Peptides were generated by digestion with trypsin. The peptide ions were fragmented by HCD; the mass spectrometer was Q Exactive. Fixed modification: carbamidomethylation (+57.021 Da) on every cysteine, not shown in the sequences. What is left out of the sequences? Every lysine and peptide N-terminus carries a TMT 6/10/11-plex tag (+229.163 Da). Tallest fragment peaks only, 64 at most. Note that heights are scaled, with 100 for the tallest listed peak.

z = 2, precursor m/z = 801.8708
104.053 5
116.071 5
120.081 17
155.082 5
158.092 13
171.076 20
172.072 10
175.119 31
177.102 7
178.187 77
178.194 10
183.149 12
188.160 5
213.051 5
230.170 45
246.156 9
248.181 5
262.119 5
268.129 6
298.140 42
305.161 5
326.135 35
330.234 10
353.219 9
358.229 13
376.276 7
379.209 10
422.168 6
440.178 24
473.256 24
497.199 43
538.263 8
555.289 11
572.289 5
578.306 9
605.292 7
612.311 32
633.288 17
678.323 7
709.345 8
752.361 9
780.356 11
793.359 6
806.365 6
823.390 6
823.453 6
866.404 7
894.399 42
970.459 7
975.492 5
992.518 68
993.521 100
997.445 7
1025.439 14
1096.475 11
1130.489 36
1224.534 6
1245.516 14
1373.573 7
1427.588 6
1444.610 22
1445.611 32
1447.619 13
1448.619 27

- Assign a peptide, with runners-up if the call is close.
  QDCFNMAQGFR (confidence 0.99)

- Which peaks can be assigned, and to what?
  y1	175.119
y3	379.209
y5	578.306
y6	709.345
y7	823.390
y8	970.459
y9	1130.489
y10	1245.516
b1	358.229
b2	473.256
b3	633.288
b4	780.356
b5	894.399
b6	1025.439
b7	1096.475
b8	1224.534
y1-NH3	158.092
y2-NH3	305.161
y7-NH3	806.365
a1	330.234
a3	605.292
a4	752.361
a5	866.404
a6	997.445
precursor-NH3++	793.359
imm(M)	104.053
imm(F)	120.081
cleaved tag	230.170

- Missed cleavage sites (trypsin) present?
  Missed sites: 0.

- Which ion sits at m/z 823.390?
  You are looking at y7 at m/z 823.390, which corresponds to the last 7 residues (NMAQGFR), charge 1+.